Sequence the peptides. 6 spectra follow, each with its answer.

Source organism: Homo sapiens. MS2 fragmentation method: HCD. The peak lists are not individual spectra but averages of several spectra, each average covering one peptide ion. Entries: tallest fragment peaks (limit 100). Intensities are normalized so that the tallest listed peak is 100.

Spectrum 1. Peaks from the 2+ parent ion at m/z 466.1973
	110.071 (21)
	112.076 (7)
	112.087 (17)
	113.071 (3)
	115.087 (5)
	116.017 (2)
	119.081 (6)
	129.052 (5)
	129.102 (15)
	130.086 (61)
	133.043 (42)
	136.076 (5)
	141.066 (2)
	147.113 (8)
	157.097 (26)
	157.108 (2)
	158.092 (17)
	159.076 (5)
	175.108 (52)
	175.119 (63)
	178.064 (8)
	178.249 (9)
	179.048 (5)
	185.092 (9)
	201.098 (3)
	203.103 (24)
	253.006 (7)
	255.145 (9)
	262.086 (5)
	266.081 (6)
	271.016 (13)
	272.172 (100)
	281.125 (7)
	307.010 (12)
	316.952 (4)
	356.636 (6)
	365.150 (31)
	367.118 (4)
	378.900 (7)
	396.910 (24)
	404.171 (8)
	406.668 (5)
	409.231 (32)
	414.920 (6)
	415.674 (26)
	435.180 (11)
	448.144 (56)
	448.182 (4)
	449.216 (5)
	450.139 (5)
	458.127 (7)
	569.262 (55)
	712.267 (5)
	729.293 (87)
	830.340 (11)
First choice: TTC[+57.0215]C[+57.0215]HPR [0.99]
Fragment assignments:
175.119  y1
272.172  y2
409.231  y3
569.262  y4
729.293  y5
365.150  y5^2
830.340  y6
415.674  y6^2
203.103  b2
157.108  y1-18
158.092  y1-17
255.145  y2-17
712.267  y5-17
356.636  y5-17^2
406.668  y6-18^2
185.092  b2-18
175.108  a2
262.086  int TC[+57.0215]
458.127  int C[+57.0215]C[+57.0215]H
110.071  immonium H
112.087  immonium R-17
133.043  immonium C(cam)

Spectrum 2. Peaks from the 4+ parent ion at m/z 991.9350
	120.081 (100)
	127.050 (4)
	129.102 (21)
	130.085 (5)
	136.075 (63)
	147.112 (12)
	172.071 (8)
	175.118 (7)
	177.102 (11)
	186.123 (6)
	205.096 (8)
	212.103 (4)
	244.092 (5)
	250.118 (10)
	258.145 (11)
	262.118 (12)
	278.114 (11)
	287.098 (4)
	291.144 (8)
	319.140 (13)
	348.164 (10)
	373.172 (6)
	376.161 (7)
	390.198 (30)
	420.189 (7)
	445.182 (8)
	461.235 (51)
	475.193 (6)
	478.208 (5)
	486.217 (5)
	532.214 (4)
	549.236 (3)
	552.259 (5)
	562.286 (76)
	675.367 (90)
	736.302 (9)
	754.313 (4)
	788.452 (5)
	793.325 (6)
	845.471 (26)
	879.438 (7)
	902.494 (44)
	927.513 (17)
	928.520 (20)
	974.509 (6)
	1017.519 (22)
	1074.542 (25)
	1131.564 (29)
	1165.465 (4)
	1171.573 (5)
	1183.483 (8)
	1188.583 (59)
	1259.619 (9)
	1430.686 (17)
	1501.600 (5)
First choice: SSGGFGGGFGGGSGGGFGGGYGSGFGGFGGFGGGAGGGDGGILTANEK [0.90]
Fragment assignments:
147.112  y1
390.198  y3
461.235  y4
562.286  y5
675.367  y6
788.452  y7
845.471  y8
902.494  y9
1017.519  y10
1074.542  y11
1131.564  y12
1188.583  y13
1259.619  y14
1430.686  y17
754.313  b9
1183.483  b16
1501.600  b20
129.102  y1-18
130.085  y1-17
258.145  y2-18
373.172  y3-17
475.193  b6-18
532.214  b7-18
736.302  b9-18
793.325  b10-18
1165.465  b16-18
172.071  int GGG
177.102  int GF-28
205.096  int GF
244.092  int NE
262.118  int GGF
278.114  int GGY
287.098  int GGGD
319.140  int GGFG
120.081  immonium F
136.075  immonium Y

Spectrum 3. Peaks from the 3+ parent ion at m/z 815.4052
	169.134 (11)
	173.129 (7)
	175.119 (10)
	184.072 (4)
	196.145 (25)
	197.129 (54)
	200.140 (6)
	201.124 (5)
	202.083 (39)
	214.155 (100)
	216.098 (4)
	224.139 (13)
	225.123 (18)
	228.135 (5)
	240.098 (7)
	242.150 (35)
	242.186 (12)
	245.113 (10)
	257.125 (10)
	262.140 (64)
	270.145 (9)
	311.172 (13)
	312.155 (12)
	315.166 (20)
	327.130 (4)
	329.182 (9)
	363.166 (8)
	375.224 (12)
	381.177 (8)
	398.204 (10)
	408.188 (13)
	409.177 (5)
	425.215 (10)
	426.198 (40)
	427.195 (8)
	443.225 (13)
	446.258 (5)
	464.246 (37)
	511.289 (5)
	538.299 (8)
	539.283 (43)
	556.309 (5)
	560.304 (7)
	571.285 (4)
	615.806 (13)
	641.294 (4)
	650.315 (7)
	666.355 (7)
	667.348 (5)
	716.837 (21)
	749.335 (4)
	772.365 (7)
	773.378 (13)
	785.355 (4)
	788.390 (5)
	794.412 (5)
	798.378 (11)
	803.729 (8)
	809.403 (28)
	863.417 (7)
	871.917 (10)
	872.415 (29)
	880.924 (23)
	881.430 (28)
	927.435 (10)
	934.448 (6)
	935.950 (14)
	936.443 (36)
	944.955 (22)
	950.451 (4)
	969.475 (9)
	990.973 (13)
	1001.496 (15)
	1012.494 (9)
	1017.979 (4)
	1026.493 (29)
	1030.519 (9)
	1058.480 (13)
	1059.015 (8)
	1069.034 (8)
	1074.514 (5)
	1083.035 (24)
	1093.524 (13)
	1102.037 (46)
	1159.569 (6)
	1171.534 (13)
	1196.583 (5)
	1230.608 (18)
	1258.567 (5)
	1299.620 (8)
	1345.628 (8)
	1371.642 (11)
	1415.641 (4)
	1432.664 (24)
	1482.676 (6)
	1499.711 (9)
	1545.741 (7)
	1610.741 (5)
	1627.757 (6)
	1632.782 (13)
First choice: QISNLQQSISDAEQRGENALKD [0.99]
Fragment assignments:
262.140  y2
375.224  y3
446.258  y4
560.304  y5
1030.519  y9
1159.569  y10
1230.608  y11
615.806  y11^2
1345.628  y12
1432.664  y13
716.837  y13^2
1545.741  y14
773.378  y14^2
1632.782  y15
880.924  y16^2
944.955  y17^2
1001.496  y18^2
1102.037  y20^2
242.150  b2
329.182  b3
443.225  b4
556.309  b5
245.113  y2-17
571.285  y10-18^2
1415.641  y13-17
871.917  y16-18^2
872.415  y16-17^2
935.950  y17-18^2
936.443  y17-17^2
1093.524  y20-17^2
224.139  b2-18
225.123  b2-17
311.172  b3-18
312.155  b3-17
425.215  b4-18
426.198  b4-17
538.299  b5-18
539.283  b5-17
666.355  b6-18
794.412  b7-18
1196.583  b11-18
934.448  b17-17^2
990.973  b18-18^2
1026.493  b19-18^2
1083.035  b20-18^2
214.155  a2
809.403  precursor-18^3
173.129  int IS-28
184.072  int SN-18
200.140  int NL-28
201.124  int IS
202.083  int SN
216.098  int QS
228.135  int NL
242.186  int LK
257.125  int QQ
315.166  int ISN
427.195  b4-17 13C
667.348  b6-18 13C
881.430  y16^2 13C

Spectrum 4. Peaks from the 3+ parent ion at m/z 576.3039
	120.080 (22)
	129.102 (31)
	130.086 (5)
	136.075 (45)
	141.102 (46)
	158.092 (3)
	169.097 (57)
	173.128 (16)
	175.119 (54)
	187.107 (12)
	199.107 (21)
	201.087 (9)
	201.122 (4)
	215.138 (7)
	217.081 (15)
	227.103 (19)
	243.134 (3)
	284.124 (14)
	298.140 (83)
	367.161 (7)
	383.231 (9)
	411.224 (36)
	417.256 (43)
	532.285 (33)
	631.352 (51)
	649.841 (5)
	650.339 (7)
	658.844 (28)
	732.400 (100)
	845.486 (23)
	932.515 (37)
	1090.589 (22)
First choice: PAELPEGTSLTVDNKR [0.99]
Fragment assignments:
175.119  y1
417.256  y3
532.285  y4
631.352  y5
732.400  y6
845.486  y7
932.515  y8
1090.589  y10
658.844  y12^2
169.097  b2
298.140  b3
411.224  b4
158.092  y1-17
649.841  y12-18^2
141.102  a2
383.231  a4
173.128  int SL-28
199.107  int PE-28
201.087  int AE
201.122  int SL
215.138  int LT
227.103  int PE
243.134  int EL
284.124  int PEG
650.339  y12-18^2 13C

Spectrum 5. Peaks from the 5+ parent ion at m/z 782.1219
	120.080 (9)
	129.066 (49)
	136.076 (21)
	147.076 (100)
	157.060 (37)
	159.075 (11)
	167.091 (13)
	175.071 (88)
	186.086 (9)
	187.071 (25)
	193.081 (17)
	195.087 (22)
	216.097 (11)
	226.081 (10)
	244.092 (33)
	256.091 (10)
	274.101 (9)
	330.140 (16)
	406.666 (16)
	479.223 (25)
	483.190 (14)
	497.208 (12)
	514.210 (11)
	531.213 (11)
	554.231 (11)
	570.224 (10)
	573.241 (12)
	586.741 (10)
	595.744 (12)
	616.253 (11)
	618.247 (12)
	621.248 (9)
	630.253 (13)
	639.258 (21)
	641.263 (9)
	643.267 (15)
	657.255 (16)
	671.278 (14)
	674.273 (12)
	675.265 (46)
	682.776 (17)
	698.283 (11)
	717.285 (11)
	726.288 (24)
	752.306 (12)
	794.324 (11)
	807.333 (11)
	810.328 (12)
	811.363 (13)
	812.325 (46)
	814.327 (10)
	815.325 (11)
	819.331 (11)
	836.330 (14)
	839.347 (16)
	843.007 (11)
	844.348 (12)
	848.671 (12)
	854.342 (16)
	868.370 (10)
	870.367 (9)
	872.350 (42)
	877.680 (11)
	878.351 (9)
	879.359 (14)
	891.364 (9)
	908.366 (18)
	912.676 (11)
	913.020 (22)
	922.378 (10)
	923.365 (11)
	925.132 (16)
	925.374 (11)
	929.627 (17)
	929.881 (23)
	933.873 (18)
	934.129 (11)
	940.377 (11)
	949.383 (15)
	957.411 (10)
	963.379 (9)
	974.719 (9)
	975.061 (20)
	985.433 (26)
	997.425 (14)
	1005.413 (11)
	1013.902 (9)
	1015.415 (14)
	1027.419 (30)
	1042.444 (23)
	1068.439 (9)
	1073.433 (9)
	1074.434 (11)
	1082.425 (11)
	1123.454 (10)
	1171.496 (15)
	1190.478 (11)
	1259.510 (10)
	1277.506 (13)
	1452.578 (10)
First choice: SSSSGQHGSGLGESSGFGHHESSSGQSSSYSQHGSGSGHSS [0.99]
Fragment assignments:
193.081  y2
330.140  y3
531.213  y6
618.247  y7
675.265  y8
812.325  y9
406.666  y9^2
940.377  y10
1027.419  y11
514.210  y11^2
1190.478  y12
595.744  y12^2
1277.506  y13
639.258  y13^2
682.776  y14^2
726.288  y15^2
949.383  y20^2
1013.902  y21^2
1082.425  y22^2
974.719  y30^3
175.071  b2
671.278  b7
815.325  b9
872.350  b10
985.433  b11
1042.444  b12
1171.496  b13
1005.413  b21^2
819.331  b26^3
657.255  y8-18
794.324  y9-18
922.378  y10-18
923.365  y10-17
586.741  y12-18^2
1259.510  y13-18
630.253  y13-18^2
717.285  y15-18^2
810.328  y17-17^2
1073.433  y22-18^2
1452.578  y30-18^2
157.060  b2-18
244.092  b3-18
854.342  b10-18
621.248  b14-17^2
147.076  a2
844.348  a10
159.075  int GE-28
167.091  int HG-28
186.086  int GQ
187.071  int GE
195.087  int HG
216.097  int QS
256.091  int GES-18
274.101  int GES
120.080  immonium F
136.076  immonium Y
975.061  y30^3 13C

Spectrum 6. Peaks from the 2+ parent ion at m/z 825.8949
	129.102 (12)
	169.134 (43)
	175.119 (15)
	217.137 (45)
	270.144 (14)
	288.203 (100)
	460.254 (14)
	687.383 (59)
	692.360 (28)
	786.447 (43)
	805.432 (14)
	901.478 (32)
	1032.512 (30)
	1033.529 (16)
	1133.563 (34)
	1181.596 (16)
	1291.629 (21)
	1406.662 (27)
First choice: IMDGTTMDVGAVGDLR [0.99]
Fragment assignments:
175.119  y1
288.203  y2
460.254  y4
687.383  y7
786.447  y8
901.478  y9
1032.512  y10
1133.563  y11
1291.629  y13
1406.662  y14
217.137  a2
1033.529  y10 13C